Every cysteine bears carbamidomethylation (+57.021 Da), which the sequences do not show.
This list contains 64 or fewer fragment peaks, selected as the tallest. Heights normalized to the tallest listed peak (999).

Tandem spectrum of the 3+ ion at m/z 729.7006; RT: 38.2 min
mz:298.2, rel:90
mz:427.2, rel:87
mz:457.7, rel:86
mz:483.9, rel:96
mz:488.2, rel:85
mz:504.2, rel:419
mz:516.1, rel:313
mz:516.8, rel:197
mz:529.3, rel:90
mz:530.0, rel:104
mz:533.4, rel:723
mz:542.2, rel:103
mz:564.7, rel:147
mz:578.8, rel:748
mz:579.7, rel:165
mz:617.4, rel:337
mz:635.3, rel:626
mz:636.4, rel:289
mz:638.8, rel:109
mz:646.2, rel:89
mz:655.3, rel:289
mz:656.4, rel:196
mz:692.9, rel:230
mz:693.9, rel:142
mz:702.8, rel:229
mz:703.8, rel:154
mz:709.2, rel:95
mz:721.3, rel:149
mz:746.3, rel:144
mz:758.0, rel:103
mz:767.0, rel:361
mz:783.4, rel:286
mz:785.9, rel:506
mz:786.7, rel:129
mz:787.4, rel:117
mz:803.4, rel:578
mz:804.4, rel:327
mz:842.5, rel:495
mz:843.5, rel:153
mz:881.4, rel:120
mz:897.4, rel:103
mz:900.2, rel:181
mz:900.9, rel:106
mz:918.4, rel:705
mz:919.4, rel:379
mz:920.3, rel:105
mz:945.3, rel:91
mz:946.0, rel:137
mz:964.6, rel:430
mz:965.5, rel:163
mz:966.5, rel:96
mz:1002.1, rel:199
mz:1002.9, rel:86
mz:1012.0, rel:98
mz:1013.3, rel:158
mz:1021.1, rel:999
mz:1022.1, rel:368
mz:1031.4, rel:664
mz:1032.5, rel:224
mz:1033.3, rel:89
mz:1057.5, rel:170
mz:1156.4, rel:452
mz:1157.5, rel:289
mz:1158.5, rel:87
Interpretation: AILEDIQNCVLDGELDEIK, confident, 99%
PTMs: only the fixed ones
Formula: C93H155N23O35S
Precursor mass error: +1.1 ppm
Backbone bonds with an ion: 17 of 18
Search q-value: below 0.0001
Peaks accounted for:
1021.1: b18++
578.8: b10++
918.4: y8
1031.4: y9
635.3: b11++
803.4: y7
785.9: b14++
842.5: b15++
1156.4: b10
964.6: b17++
504.2: y4
919.4: y8 iso1
767.0: y13++
617.4: y5
804.4: y7 iso1
516.1: y9++
1157.5: b10 iso1
655.3: b6
783.4: b7
692.9: b12++
702.8: y12++
1032.5: y9 iso1
1002.1: y17++
900.2: b16++
1057.5: b9
721.3: b13++
746.3: y6
881.4: y15++
897.4: b8
542.2: b5
1012.0: b18-H2O++
945.3: y16++
298.2: b3
529.3: b9++
646.2: y11++
427.2: b4

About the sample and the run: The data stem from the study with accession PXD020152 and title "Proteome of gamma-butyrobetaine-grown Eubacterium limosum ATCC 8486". This one is from Eubacterium limosum. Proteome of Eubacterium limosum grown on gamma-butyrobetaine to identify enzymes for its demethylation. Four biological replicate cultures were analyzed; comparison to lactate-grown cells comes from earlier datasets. Experimental condition: strain: ATCC 8486; genome: CP019962.1; material: cells; treatment: gamma-butyrobetaine as growth substrate; dose: 50 mM; medium: defined anaerobic low salt medium. Digest: trypsin. Recorded on Orbitrap Fusion. Fragments were measured at unit resolution, so match them within 0.5 m/z.